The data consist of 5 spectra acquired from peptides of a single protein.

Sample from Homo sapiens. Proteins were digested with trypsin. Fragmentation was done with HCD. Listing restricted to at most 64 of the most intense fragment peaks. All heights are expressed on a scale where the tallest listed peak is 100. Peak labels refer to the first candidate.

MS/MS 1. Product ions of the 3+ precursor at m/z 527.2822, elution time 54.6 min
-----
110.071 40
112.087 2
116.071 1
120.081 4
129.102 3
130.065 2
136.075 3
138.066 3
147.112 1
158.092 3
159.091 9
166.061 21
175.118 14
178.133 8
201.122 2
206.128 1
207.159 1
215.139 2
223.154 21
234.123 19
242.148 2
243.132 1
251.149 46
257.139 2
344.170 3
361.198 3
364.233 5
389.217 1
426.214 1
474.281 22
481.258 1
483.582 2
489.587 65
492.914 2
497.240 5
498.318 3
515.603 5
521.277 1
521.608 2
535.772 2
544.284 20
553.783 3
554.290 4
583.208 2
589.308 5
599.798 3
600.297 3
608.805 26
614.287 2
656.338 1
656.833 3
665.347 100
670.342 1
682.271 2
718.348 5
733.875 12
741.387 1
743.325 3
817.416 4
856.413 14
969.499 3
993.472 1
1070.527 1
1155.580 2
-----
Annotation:
175.12 → y1
361.20 → y2
474.28 → y3
589.31 → y4
718.35 → y5
817.42 → y6
544.28 → y8 2+
608.81 → y9 2+
665.35 → y10 2+
733.88 → y11 2+
489.59 → y11 3+
251.15 → b2
364.23 → b3
553.78 → b9 2+
158.09 → y1-NH3
344.17 → y2-NH3
1070.53 → y8-NH3
535.77 → y8-NH3 2+
599.80 → y9-H2O 2+
600.30 → y9-NH3 2+
656.34 → y10-H2O 2+
656.83 → y10-NH3 2+
223.15 → a2
521.28 → p-H2O 3+
521.61 → p-NH3 3+
215.14 → int(LE-CO)
243.13 → int(LE)
110.07 → imm. H
112.09 → imm. R-NH3
159.09 → imm. W
Plausible peptides:
- LHLENRVEDLWR	very strong, 99%

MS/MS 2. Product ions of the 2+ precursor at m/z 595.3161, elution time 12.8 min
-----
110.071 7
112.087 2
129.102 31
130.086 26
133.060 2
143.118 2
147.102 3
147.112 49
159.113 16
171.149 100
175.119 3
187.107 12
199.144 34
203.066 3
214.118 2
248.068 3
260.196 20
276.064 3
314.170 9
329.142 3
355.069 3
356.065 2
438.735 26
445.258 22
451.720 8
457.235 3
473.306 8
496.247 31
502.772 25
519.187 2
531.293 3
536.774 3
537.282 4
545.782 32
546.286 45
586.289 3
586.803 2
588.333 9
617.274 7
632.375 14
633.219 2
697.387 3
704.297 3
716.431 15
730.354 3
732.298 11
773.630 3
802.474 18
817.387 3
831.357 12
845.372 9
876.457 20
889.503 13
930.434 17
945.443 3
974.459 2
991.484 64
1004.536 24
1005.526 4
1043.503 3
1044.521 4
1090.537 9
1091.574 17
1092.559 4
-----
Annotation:
147.11 → y1
260.20 → y2
473.31 → y4
588.33 → y5
716.43 → y6
876.46 → y7
438.74 → y7 2+
991.48 → y8
496.25 → y8 2+
545.78 → y9 2+
199.14 → b2
314.17 → b3
831.36 → b7
930.43 → b8
1043.50 → b9
129.10 → y1-H2O
130.09 → y1-NH3
974.46 → y8-NH3
536.77 → y9-H2O 2+
171.15 → a2
586.80 → p-NH3 2+
214.12 → int(NV)
248.07 → int(DC(cam)-CO)
276.06 → int(DC(cam))
329.14 → int(DNV)
519.19 → int(DC(cam)KD)
Plausible peptides:
- VVDC(cam)KDNVIK	very strong, 99%

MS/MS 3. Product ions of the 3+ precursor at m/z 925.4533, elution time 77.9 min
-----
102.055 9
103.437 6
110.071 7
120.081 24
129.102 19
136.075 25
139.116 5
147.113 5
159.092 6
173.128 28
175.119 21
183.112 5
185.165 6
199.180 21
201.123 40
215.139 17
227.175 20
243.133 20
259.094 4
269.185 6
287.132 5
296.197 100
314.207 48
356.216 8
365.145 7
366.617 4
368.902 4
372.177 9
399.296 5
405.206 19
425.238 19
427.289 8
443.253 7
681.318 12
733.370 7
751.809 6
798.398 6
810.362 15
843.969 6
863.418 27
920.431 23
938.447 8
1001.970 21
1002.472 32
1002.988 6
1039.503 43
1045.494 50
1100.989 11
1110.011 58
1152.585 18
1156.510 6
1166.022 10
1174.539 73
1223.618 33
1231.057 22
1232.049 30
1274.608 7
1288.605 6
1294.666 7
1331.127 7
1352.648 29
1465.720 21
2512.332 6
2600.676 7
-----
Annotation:
175.12 → y1
405.21 → y3
681.32 → y5
810.36 → y6
938.45 → y7
1039.50 → y8
1152.59 → y9
1223.62 → y10
1352.65 → y11
733.37 → y12 2+
863.42 → y14 2+
920.43 → y15 2+
1001.97 → y16 2+
1045.49 → y17 2+
1110.01 → y18 2+
1174.54 → y19 2+
1231.06 → y20 2+
1331.13 → y22 2+
201.12 → b2
314.21 → b3
427.29 → b4
287.13 → y2-NH3
1100.99 → y18-H2O 2+
1166.02 → y19-NH3 2+
183.11 → b2-H2O
296.20 → b3-H2O
173.13 → a2
399.30 → a4
199.18 → int(LL-CO)
215.14 → int(LT)
227.18 → int(LL)
243.13 → int(LE)
259.09 → int(EE)
356.22 → int(LLE)
365.15 → int(SYN)
372.18 → int(LEE)
102.06 → imm. E
120.08 → imm. F
136.08 → imm. Y
1002.47 → y16 2+ M+1
Plausible peptides:
- LSLLEESYNMELEALTKEFETER	very strong, 99%

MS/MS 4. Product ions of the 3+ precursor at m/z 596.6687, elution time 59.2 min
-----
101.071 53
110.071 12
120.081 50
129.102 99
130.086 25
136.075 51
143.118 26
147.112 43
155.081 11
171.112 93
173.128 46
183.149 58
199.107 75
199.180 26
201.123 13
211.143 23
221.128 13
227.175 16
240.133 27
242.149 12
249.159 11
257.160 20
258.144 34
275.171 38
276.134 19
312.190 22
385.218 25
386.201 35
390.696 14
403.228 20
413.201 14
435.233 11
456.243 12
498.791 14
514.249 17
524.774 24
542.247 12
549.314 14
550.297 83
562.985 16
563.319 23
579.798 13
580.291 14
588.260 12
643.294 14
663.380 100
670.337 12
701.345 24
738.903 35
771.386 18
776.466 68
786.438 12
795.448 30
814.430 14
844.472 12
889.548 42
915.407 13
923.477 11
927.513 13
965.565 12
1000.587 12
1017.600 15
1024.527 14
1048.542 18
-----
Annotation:
147.11 → y1
275.17 → y2
403.23 → y3
550.30 → y4
663.38 → y5
776.47 → y6
889.55 → y7
1017.60 → y8
738.90 → y12 2+
795.45 → y13 2+
562.99 → y14 3+
199.11 → b2
312.19 → b3
514.25 → b5
643.29 → b6
771.39 → b7
129.10 → y1-H2O
130.09 → y1-NH3
257.16 → y2-H2O
258.14 → y2-NH3
385.22 → y3-H2O
1000.59 → y8-NH3
786.44 → y13-H2O 2+
171.11 → a2
173.13 → int(LS-CO)
183.15 → int(PL-CO)
199.18 → int(LL-CO)
201.12 → int(LS)
211.14 → int(PL)
227.18 → int(LL)
242.15 → int(QL)
276.13 → int(FQ)
386.20 → int(EKQ)
413.20 → int(PLSD)
542.25 → int(PLSDE)
670.34 → int(PLSDEK)
101.07 → imm. Q
120.08 → imm. F
563.32 → y14 3+ M+1
Plausible peptides:
- TPLSDEKQLLLFQQK	very strong, 99%

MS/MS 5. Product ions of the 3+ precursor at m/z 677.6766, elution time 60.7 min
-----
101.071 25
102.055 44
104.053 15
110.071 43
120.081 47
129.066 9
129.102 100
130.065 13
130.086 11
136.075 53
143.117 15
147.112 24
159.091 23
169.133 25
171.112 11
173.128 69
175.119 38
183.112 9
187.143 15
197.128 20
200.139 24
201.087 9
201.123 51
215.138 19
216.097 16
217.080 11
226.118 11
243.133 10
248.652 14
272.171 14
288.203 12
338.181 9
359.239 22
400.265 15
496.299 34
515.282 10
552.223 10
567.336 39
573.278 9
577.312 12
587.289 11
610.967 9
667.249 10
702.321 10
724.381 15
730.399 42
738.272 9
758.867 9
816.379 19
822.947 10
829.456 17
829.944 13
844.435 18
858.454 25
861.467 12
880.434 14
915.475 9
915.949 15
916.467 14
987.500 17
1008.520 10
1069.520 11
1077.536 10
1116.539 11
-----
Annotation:
175.12 → y1
288.20 → y2
359.24 → y3
496.30 → y4
248.65 → y4 2+
567.34 → y5
730.40 → y6
858.45 → y7
987.50 → y8
1116.54 → y9
702.32 → y12 2+
758.87 → y13 2+
816.38 → y14 2+
880.43 → y15 2+
915.95 → y16 2+
610.97 → y16 3+
201.12 → b2
515.28 → b5
844.44 → b8
915.48 → b9
587.29 → b11 2+
183.11 → b2-H2O
173.13 → a2
200.14 → int(AK)
201.09 → int(EA)
217.08 → int(SE)
101.07 → imm. Q
102.06 → imm. E
110.07 → imm. H
136.08 → imm. Y
Plausible peptides:
- SLAKDLSEAEEQYAHALR	very strong, 99%

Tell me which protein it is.
Dynein regulatory complex subunit 2 (CCDC65, Q8IXS2).

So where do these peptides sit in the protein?
TPLSDEKQLLLFQQK (10-24), VVDCKDNVIK (91-100), SLAKDLSEAEEQYAHALR (101-118), LSLLEESYNMELEALTKEFETER (135-157), LHLENRVEDLWR (213-224).

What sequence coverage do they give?
Of the 484 residues in the protein, the peptides cover 78, or 16%.